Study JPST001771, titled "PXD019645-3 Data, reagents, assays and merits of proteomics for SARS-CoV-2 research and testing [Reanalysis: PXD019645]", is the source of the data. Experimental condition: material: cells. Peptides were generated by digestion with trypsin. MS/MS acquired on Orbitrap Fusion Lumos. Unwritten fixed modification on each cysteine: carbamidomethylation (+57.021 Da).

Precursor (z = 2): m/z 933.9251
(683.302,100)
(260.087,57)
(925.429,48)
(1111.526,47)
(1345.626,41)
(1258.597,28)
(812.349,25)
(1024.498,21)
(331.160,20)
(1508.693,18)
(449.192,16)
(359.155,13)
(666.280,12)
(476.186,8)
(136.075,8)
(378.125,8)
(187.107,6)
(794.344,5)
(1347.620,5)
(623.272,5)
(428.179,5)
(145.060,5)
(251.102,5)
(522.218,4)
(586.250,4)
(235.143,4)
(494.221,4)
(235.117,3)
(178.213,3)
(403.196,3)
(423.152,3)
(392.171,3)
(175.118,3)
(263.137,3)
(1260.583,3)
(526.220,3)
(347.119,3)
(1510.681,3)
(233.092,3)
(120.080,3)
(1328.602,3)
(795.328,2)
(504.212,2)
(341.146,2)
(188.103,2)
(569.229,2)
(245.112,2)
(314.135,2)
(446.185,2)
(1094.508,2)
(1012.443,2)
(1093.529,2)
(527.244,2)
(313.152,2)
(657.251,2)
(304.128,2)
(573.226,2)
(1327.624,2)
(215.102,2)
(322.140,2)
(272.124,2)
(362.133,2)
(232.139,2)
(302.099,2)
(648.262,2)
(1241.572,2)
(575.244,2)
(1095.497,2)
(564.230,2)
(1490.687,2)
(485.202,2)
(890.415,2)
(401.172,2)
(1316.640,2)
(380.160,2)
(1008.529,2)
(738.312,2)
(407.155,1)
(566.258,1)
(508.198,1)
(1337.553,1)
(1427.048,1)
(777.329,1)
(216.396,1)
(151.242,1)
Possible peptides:
1. SGDVYSFSVLEPHGCGR, very strong
Mass error: -0.5 ppm; Matched intensity: 83%; Backbone bonds with an ion: 16 of 16; Neutral mass: 1865.836 Da
What each peak is:
  175.12 y1
  232.14 y2
  392.17 y3
  449.19 y4
  586.25 y5
  683.30 y6
  812.35 y7
  925.43 y8
  1024.50 y9
  1111.53 y10
  1258.60 y11
  1345.63 y12
  1508.69 y13
  890.42 y16++
  145.06 b2
  260.09 b3
  359.16 b4
  522.22 b5
  569.23 y5-NH3
  666.28 y6-NH3
  1094.51 y10-NH3
  1241.57 y11-NH3
  1327.62 y12-H2O
  1328.60 y12-NH3
  1490.69 y13-H2O
  341.15 b4-H2O
  504.21 b5-H2O
  738.31 b7-H2O
  331.16 a4
  494.22 a5
  187.11 int(SV)
  215.10 int(DV)
  233.09 int(YS-H2O)
  235.12 int(PH)
  235.14 int(VY-CO)
  251.10 int(YS)
  263.14 int(VY)
  272.12 int(GDV)
  304.13 int(SFS-H2O)
  322.14 int(SFS)
  485.20 int(YSFS)
  120.08 immonium F
  136.08 immonium Y